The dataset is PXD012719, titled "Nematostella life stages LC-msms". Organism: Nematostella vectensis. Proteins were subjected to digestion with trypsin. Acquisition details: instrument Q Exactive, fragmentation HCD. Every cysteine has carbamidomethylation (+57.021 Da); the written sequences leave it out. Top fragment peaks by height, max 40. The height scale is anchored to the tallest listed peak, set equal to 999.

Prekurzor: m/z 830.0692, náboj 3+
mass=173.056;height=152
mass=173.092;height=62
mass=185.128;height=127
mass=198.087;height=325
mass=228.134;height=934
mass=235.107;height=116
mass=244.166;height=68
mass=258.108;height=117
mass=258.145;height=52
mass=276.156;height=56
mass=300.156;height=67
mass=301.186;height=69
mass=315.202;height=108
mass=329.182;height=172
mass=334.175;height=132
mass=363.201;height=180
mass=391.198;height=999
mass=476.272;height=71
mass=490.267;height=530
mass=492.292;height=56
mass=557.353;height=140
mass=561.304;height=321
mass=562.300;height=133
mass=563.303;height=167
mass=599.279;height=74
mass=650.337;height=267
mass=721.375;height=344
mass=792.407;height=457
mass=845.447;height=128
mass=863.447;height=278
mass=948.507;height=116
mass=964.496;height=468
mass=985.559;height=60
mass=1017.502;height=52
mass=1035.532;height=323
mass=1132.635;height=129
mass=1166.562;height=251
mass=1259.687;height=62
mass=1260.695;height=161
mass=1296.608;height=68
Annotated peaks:
173.09,internal AT
185.13,internal AL
228.13,b_2
235.11,internal AY
258.11,internal EQ
258.15,y_2-18
276.16,y_2
300.16,internal ALD
334.18,internal AYV
363.20,a_3
391.20,b_3
476.27,y_4
490.27,b_4
561.30,b_5
563.30,y_5
650.34,y_6
721.38,y_7
792.41,y_8
863.45,y_9
964.50,y_10
1035.53,y_11
1166.56,y_12
Proposed peptides:
1) (carb)-LAYVALDFEQEMATAAASSSLEK (probable)
Molecular formula: C108H170N26O39S
Mass error: +0.7 ppm
Explained intensity: 75%
Cleavages seen: 14 of 22
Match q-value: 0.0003
Protein: Actin (NEMVEDRAFT_v1g169611, A7SEB1)
Location: 216-238
Taxon: Nematostella vectensis
Measured neutral mass: 2487.186 Da
Order not shown by the fragments: L1-A2, L6-E11, S20-L21, E22-K23